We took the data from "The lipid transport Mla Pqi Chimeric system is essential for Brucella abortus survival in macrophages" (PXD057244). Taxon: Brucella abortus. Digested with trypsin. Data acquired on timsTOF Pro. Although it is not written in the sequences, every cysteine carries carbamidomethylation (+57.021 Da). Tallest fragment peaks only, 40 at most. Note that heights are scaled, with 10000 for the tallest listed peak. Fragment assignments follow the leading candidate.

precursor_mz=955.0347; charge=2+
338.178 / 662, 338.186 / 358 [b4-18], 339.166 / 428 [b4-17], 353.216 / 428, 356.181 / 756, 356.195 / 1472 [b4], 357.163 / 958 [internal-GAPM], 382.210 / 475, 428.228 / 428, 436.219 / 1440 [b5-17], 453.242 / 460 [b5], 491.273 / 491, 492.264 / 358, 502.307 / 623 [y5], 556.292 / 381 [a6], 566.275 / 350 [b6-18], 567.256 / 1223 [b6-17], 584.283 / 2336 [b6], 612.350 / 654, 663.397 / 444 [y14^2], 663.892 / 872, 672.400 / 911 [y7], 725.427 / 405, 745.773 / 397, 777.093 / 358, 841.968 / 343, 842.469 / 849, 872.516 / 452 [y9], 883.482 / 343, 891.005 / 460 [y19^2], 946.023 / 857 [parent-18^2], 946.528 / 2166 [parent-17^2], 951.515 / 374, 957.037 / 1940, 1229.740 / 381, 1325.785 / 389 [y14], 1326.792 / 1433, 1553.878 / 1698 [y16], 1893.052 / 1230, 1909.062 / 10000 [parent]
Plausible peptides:
  QVGAPMPGVISTVAVVAGQK (confidence 0.90)
PTMs: none; Formula: C84H145N23O25S; Precursor error: +2.4 ppm; Explained intensity: 68%; Cleavages seen: 7 of 19; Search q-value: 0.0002; Source protein: Pyruvate carboxylase (pyc, Q57BA2); Position in protein: 1090-1109; Order not fixed by the main ion series: V2-A4, P7-S11, T12-V13, A14-V15, V16-K20